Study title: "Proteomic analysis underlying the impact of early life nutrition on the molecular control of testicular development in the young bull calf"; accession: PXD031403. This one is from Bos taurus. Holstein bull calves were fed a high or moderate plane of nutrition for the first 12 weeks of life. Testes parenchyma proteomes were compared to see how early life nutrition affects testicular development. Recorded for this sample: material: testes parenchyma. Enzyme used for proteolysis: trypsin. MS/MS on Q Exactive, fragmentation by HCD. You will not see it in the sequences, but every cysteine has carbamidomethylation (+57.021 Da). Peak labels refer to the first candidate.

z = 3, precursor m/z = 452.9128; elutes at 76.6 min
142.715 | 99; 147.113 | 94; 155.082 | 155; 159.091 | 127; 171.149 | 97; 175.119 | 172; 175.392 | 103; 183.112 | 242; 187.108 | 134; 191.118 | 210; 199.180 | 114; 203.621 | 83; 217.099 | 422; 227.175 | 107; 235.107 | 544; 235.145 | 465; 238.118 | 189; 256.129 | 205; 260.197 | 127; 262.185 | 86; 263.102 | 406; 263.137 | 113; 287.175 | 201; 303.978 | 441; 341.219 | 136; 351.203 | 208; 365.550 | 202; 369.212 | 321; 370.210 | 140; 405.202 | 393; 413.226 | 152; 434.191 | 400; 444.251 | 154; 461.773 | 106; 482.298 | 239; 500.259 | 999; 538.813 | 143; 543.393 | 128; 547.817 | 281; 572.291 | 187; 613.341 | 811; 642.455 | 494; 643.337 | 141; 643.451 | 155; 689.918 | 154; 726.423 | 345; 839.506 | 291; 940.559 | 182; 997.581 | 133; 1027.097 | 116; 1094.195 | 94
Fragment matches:
175.119 → y1
413.226 → y3
500.259 → y4
613.341 → y5
726.423 → y6
839.506 → y7
940.559 → y8
997.581 → y9
547.817 → y10^2
365.550 → y10^3
263.102 → b2
461.773 → y8-H2O^2
538.813 → y10-H2O^2
235.107 → a2
238.118 → internal PGT-H2O
256.129 → internal PGT
369.212 → internal PGTL
482.298 → internal PGTLL
Best candidate: FDPGTLLLSTHR (prob. 99%)
Modifications: none
Precursor mass error: -2.3 ppm
Matched intensity: 48%
Protein match: Vacuolar protein-sorting-associated protein 36 (VPS36, A5PK00)
Organism: Bos taurus
Observed mass: 1355.717 Da
Stretches of unproven order: F1-D2, T10-H11